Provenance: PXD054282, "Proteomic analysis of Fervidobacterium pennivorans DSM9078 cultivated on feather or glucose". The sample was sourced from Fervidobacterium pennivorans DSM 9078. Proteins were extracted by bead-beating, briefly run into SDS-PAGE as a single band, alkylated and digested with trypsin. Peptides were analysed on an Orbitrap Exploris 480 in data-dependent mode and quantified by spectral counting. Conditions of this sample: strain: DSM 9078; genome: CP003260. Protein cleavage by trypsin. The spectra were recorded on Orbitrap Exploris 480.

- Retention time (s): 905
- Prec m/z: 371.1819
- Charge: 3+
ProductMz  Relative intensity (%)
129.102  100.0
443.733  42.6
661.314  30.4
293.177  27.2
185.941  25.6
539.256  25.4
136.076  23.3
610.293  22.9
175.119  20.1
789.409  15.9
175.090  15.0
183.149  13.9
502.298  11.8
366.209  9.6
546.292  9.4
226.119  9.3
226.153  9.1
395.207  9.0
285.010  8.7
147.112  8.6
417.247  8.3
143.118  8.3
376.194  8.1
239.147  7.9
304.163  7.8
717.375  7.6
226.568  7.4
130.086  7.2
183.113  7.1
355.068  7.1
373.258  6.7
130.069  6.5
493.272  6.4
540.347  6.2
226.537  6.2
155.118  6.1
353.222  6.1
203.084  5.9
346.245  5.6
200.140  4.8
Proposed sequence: KMMEDMKAK
Probability correct: 90%
Elemental formula: C45H82N12O14S3 | Theoretical neutral mass: 1110.5236 Da | Precursor mass error: +0.3 ppm | Explained intensity: 23% | Cleavages seen: 3 of 8 | Source protein: Beta-glucosidase/6-phospho-beta-glucosidase/beta-galactosidase (Ferpe_1843, H9UEF1) | Position in protein: 120-128 | Measured neutral mass: 1110.524 Da | Order not shown by the fragments: K1-D5, K7-A8
Ions assigned: y1-H2O = 129.102, y1-NH3 = 130.086, y1 = 147.112, y2-H2O = 200.140, y4++ = 239.147, y3 = 346.245
Probably co-isolated: KVPKDEIER, charge 3, m/z 371.88; its peaks: y1 = 175.119, y2 = 304.163, y3 = 417.247, y4 = 546.292, y5 = 661.314, y6 = 789.409